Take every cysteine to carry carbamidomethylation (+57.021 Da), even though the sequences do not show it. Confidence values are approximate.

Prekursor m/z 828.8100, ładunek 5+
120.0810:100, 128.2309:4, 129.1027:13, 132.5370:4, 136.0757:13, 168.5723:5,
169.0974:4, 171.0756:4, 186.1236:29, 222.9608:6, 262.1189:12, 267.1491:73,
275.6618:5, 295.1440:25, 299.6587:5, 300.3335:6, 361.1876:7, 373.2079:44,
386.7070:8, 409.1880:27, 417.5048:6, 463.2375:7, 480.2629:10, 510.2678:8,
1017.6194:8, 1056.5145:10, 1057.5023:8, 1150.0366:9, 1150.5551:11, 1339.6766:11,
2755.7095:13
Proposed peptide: FFNVLTTNTDGKIEFISTMEGYKYPVYGVQWHPEK isolated at M+1
ID confidence: 0.50
Other contenders: FFNVLTTN(deam)TDGKIEFISTMEGYKYPVYGVQWHPEK (0.05)
Marked peaks, taking the likeliest candidate: 120.08 -> immonium F, 129.10 -> y1-H2O, 136.08 -> immonium Y, 186.12 -> internal GK, 262.12 -> internal FN, 267.15 -> a2, 295.14 -> b2, 361.19 -> internal FNV, 373.21 -> y3, 409.19 -> b3, 510.27 -> y4, 1150.04 -> y19²⁺, 1339.68 -> y11

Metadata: Origin (species): Homo sapiens. The sample was digested using trypsin. These are HCD spectra.